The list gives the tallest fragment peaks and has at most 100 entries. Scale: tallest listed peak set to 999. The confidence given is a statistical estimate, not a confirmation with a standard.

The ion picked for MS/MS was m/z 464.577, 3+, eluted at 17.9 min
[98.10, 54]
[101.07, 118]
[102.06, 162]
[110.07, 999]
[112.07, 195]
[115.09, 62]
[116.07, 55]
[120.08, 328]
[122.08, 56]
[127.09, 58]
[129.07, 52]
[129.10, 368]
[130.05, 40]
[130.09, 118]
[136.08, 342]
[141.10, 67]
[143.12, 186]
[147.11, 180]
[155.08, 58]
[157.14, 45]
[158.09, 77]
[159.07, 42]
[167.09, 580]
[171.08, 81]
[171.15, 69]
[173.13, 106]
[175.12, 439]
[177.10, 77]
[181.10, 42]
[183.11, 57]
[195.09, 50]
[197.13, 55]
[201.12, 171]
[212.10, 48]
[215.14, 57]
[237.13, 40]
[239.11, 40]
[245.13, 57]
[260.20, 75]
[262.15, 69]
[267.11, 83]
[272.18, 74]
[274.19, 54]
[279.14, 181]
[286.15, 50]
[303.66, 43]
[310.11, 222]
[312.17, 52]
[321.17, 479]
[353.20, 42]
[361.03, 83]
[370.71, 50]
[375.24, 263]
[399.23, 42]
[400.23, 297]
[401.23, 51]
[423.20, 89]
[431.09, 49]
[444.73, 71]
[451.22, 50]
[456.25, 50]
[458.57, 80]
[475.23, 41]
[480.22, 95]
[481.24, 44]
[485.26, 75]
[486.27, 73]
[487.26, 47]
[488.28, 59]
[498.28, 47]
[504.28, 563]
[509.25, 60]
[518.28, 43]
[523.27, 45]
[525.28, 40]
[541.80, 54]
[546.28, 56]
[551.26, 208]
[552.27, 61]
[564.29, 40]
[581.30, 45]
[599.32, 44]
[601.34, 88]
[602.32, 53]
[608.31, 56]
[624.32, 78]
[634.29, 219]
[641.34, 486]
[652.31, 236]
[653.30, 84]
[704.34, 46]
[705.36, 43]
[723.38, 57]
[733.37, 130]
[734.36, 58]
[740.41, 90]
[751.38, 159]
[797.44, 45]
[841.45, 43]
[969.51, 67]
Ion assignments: 175.12 y1 +R | 262.15 y2 +S | 375.24 y3 +L | 504.28 y4 +E | 641.34 y5 +H | 321.17 y5^2+ | 740.41 y6 +V | 370.71 y6^2+ | 841.45 y7 +T | 969.51 y9 +GA | 485.26 y9^2+ | 541.80 y10^2+ +I | 599.32 y11^2+ +D | 310.11 b2 +H(cam)D | 423.20 b3 +I | 212.10 b3^2+ | 480.22 b4 +G | 551.26 b5 +A | 652.31 b6 +T | 751.38 b7 +V | 444.73 b8^2+ +H | 509.25 b9^2+ +E | 158.09 y1-NH3 | 245.13 y2-NH3 | 486.27 y4-H2O | 624.32 y5-NH3 | 312.17 y5-H2O^2+ | 723.38 y6-NH3 | 634.29 b6-H2O | 733.37 b7-H2O | 167.09 a1 | 523.27 a5 | 458.57 p-H2O^3+ | 101.07 int. GA-CO | 129.07 int. GA | 173.13 int. TV-CO | 183.11 int. TV-H2O | 201.12 int. TV | 237.13 int. VH | 239.11 int. HE-CO | 267.11 int. HE | 102.06 imm E | 110.07 imm H
Rank 1: H(cam)DIGATVHELSR
Confidence: 75%
Other candidates: (cam)-HDIGATVHELSR 15%
These differ only in where the modification sits.

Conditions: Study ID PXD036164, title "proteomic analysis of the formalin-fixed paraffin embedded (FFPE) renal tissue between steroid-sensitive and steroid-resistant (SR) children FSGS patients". organism=Homo sapiens. Sample conditions: material: kidney biopsy, formalin-fixed paraffin-embedded; clinical group: focal segmental glomerulosclerosis (children). The proteins were cleaved with trypsin. For these measurements the instrument was Q Exactive HF and fragmentation was done by HCD.